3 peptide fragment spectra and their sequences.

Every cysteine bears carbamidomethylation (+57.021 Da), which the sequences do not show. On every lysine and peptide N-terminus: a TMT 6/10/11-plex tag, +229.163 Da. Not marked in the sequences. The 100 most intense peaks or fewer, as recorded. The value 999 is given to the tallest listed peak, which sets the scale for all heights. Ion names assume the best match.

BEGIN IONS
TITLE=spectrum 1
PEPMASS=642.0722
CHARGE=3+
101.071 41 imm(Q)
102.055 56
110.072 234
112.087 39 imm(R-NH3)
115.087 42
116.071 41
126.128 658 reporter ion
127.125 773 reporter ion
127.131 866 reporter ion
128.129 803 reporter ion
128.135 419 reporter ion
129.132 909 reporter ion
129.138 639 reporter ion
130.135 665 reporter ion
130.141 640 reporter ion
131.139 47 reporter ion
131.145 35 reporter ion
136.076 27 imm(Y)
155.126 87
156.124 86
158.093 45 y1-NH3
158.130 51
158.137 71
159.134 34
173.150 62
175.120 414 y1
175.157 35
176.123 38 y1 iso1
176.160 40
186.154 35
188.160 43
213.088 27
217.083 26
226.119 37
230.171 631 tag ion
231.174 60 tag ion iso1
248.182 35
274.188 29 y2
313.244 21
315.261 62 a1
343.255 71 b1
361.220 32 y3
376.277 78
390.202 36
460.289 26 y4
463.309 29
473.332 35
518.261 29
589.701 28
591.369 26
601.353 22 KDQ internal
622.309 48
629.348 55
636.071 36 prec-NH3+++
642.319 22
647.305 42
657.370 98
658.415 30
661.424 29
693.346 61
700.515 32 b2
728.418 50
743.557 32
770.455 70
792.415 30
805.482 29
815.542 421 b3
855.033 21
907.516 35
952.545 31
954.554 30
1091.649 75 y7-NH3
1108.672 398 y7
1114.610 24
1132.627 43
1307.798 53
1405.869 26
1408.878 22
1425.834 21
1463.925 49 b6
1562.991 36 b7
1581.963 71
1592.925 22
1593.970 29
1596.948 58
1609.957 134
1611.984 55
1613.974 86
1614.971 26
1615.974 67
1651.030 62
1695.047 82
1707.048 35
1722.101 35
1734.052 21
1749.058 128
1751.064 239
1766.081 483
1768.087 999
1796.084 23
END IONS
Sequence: IKDQYKVSVR selected as M+1 0.99
Calculated mass: 1922.1922 Da
Taxon: Homo sapiens
Measured neutral mass: 1923.195 Da (M+1 peak)

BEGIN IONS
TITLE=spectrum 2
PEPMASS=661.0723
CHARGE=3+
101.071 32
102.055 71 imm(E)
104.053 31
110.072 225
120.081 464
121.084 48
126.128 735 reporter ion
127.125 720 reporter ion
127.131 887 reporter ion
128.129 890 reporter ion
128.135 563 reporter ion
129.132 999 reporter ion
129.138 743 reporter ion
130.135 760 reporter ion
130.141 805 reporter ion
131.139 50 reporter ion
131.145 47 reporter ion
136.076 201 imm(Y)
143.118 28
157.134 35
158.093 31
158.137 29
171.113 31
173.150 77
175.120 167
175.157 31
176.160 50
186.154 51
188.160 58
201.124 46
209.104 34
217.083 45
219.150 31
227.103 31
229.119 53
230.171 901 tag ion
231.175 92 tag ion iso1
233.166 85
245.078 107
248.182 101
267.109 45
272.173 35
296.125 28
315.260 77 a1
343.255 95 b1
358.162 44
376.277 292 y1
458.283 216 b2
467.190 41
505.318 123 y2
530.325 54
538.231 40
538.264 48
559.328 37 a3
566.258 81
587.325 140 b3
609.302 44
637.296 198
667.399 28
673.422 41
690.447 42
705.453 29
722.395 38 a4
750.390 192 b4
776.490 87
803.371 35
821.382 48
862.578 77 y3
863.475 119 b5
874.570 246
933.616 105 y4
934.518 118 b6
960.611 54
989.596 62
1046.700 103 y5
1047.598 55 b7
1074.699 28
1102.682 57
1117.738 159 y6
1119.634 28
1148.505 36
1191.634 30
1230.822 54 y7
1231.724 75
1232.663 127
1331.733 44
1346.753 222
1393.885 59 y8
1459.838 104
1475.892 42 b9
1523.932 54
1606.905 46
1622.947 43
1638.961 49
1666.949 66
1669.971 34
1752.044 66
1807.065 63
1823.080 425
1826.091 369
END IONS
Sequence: LDEYIAIAKEK selected as M+1 0.99
Calculated mass: 1979.1912 Da
Measured neutral mass: 1980.195 Da (M+1 peak)

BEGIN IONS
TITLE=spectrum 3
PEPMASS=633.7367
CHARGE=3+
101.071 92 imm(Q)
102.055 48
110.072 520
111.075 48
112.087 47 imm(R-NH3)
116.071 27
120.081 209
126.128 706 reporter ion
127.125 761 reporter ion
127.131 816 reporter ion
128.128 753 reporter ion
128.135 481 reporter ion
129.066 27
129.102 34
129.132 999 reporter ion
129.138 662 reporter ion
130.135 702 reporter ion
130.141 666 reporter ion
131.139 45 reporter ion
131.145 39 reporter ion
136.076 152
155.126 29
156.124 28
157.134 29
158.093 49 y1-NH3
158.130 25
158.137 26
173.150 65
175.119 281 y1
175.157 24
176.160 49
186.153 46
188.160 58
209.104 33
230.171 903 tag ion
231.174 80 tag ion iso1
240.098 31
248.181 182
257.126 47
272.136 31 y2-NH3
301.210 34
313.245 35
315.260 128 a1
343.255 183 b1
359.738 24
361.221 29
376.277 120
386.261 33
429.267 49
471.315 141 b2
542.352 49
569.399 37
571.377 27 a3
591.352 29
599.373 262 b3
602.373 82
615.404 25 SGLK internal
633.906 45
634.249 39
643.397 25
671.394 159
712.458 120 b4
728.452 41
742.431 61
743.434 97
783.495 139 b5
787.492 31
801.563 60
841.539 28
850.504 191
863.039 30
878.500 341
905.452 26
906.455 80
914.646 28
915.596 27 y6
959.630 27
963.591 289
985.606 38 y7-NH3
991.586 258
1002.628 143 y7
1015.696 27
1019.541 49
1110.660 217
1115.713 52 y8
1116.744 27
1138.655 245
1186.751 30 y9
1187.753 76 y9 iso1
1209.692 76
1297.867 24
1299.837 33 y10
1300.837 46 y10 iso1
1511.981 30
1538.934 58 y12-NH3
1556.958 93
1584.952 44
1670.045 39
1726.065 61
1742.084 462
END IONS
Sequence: IQQLAISGLKVNR selected as M+1 0.99
Calculated mass: 1897.1879 Da
Measured neutral mass: 1898.188 Da (M+1 peak)

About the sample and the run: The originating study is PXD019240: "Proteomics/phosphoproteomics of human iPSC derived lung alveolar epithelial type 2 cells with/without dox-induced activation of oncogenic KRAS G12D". The biological source of the sample is Homo sapiens. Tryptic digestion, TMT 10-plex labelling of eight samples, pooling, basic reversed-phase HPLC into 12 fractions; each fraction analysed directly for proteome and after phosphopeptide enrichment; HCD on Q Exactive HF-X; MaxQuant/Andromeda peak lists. Proteolysis: trypsin. Instrument = Q Exactive HF-X. Processing: isotope clusters collapsed and converted to charge 1; other peaks left as measured.